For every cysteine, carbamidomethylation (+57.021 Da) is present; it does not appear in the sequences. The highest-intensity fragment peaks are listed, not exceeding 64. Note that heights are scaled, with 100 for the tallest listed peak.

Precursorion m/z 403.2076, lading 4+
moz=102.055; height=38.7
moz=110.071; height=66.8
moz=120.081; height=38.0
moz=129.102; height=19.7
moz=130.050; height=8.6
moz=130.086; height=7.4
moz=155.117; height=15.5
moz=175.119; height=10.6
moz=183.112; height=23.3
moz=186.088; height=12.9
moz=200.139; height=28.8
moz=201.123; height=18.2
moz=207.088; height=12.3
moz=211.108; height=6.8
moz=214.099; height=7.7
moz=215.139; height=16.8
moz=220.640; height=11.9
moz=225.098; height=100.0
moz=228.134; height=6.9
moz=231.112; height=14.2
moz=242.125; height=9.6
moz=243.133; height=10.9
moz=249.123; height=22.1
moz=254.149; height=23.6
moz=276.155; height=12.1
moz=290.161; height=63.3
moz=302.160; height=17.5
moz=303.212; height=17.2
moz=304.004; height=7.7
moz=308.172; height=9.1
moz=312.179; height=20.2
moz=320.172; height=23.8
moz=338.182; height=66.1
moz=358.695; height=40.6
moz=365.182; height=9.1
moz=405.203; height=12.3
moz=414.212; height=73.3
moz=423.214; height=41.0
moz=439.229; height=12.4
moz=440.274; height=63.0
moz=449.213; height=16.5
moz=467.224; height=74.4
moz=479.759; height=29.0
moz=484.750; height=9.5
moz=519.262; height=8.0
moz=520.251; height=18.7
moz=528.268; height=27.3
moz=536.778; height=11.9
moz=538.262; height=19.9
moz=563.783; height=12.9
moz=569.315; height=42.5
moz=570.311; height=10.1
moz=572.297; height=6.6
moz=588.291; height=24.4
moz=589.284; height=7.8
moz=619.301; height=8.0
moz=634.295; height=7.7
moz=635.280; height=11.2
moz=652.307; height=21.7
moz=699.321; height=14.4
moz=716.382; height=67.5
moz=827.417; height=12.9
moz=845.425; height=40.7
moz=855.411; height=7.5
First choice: HSLEANIEFEHRK (prob. 0.99)
PTMs: none
Calculated mass: 1608.8009 Da
Mass error: +0.3 ppm
Matched intensity: 77%
Protein: ATP synthase subunit b (atpF', A0AAI8MMW9)
Measured neutral mass: 1608.801 Da
Residues the ladder does not order: H1-S2, R12-K13
Assigned peaks: {"102.055": "E immonium", "110.071": "H immonium", "120.081": "F immonium", "129.102": "y1-H2O", "130.086": "y1-NH3", "183.112": "internal-SL-H2O", "186.088": "internal-AN", "200.139": "internal-NI-CO", "201.123": "internal-SL", "207.088": "b2-H2O", "215.139": "internal-LE-CO", "220.640": "y3++", "225.098": "b2", "228.134": "internal-NI", "243.133": "internal-LE", "276.155": "y4-H2O++", "303.212": "y2", "320.172": "y7+++", "338.182": "b3", "358.695": "y5++", "414.212": "y6-H2O++", "423.214": "y6++", "439.229": "a4", "440.274": "y3", "449.213": "b4-H2O", "467.224": "b4", "479.759": "y7++", "520.251": "b5-H2O", "528.268": "y8-NH3++", "536.778": "y8++", "538.262": "b5", "563.783": "y9-NH3++", "569.315": "y4", "572.297": "y9++", "634.295": "b6-H2O", "635.280": "b6-NH3", "652.307": "b6", "716.382": "y5", "827.417": "y6-H2O", "845.425": "y6"}

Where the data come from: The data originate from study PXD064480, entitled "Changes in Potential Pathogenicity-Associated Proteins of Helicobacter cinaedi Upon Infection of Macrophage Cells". The biological source of the sample is Helicobacter cinaedi CCUG 18818 = ATCC BAA-847. Sample details: strain: ATCC BAA-847. The digesting enzyme was trypsin. MS/MS acquired on Q Exactive HF.